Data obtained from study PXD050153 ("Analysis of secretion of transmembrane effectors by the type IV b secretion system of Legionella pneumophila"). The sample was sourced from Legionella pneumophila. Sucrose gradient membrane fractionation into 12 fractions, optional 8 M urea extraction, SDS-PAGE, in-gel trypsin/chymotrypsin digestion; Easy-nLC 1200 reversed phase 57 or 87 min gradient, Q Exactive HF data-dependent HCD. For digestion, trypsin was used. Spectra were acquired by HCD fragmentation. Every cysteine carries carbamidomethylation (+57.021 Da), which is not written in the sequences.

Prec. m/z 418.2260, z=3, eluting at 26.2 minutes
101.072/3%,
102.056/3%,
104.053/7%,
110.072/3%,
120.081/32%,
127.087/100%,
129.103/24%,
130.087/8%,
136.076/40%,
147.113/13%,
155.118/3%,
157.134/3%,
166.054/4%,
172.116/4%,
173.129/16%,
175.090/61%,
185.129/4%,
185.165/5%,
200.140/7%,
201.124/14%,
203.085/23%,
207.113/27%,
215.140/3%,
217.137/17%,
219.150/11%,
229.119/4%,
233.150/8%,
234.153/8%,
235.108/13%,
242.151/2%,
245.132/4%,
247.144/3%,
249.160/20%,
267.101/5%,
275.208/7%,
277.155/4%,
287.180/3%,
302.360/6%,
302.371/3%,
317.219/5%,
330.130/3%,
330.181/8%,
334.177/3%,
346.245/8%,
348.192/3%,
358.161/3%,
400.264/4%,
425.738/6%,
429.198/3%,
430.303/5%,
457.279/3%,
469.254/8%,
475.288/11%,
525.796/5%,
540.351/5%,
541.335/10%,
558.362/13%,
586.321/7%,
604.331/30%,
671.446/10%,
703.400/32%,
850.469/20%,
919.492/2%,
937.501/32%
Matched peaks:
147.11 y1
275.21 y2
346.25 y3
475.29 y4
604.33 y5
703.40 y6
850.47 y7
425.74 y7^2
937.50 y8
469.25 y8^2
525.80 y9^2
203.09 b2
129.10 y1-H2O
130.09 y1-NH3
457.28 y4-H2O
586.32 y5-H2O
919.49 y8-H2O
175.09 a2
173.13 LS-CO internal
200.14 AK internal
201.12 LS internal
207.11 SF-CO internal
217.14 ML-CO internal
219.15 FV-CO internal
229.12 VQ(+0.98) internal
235.11 SF internal
245.13 ML internal
247.14 FV internal
330.13 Q(+0.98)EA internal
330.18 LSF-H2O internal
334.18 SFV internal
348.19 LSF internal
358.16 VQ(+0.98)E internal
429.20 VQ(+0.98)EA internal
102.06 immonium E
104.05 immonium M
120.08 immonium F
ID: AMLSFVQ(+0.98)EAKK (99%)
Formula: C56H93N13O17S
Monoisotopic mass: 1251.6533 Da
Cleavages seen: 9 of 10
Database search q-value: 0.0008
Residues whose order the peaks leave open: A1-M2